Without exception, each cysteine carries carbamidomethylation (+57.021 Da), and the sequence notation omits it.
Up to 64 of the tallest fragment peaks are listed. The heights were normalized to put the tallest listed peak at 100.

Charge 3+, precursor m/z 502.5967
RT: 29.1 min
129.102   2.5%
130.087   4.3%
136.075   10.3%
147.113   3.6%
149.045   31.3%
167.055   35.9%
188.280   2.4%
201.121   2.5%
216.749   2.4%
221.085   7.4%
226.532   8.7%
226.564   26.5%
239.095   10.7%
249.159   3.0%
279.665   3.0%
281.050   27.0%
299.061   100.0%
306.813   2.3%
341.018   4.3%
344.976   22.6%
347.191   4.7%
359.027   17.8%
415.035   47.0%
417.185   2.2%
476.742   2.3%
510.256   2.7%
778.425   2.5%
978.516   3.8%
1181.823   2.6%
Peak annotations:
- 147.113: y1 +K
- 347.191: y3 +AE
- 510.256: y4 +Y
- 978.516: y8
- 129.102: y1-H2O
- 130.087: y1-NH3
- 249.159: a2
- 136.075: Imm-Y
Suggested sequence: IYNHQVQIYAEK
Certainty: 0.90
Mods: none
Chemical formula: C69H104N18O20
Calculated mass: 1504.7674 Da
Precursor error: +0.6 ppm
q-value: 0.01
Protein: Aldose 1-epimerase (SAMN02745226_01249, A0A1M7SUL8)
Measured neutral mass: 1504.768 Da

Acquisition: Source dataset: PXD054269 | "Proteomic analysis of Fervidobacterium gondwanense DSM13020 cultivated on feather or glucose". The sample analysed here came from Fervidobacterium gondwanense DSM 13020. Experimental condition: strain: DSM 13020; genome: CP126501. The protein sample was treated with trypsin for digestion. Instrument: Orbitrap Exploris 480.